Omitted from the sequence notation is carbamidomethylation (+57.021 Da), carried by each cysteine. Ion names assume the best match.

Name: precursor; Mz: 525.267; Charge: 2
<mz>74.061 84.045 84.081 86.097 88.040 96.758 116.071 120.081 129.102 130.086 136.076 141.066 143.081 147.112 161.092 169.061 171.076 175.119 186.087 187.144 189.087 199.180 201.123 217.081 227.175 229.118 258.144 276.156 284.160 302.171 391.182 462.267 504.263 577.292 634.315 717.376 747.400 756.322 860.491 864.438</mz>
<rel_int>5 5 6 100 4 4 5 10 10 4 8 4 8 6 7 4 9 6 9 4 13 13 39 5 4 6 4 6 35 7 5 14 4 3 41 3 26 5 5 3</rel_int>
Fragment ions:
84.045 → immonium E-H2O
84.081 → immonium K-NH3
86.097 → immonium L/I
88.040 → immonium D
120.081 → immonium F
129.102 → y1-H2O
130.086 → y1-NH3
147.112 → y1
169.061 → b2-NH3
186.087 → b2
258.144 → y2-H2O
276.156 → y2
302.171 → y5²⁺
391.182 → y3
504.263 → y4
717.376 → y6
864.438 → y7
Hits:
1. ANFNVIDEK	high, 99%
Calculated mass: 1048.5189 Da; Share of listed intensity explained: 41%; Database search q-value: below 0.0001; Protein match: SH3 domain-containing protein (TRIADDRAFT_55897, B3RW62); Precursor neutral mass: 1048.519 Da; Residues whose order the peaks leave open: A1-N2
Apparently also in the isolation window: STIIGDSISR (2+, m/z 524.79): y1 175.119, b2 189.087, y4 462.267, y5 577.292, y6 634.315, y7 747.400

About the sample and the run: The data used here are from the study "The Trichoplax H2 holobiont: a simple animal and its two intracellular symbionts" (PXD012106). Sampled organism(s): Trichoplax sp. H2. Recorded for this sample: material: whole animals. The digest was prepared with trypsin. Setup: Q Exactive, HCD.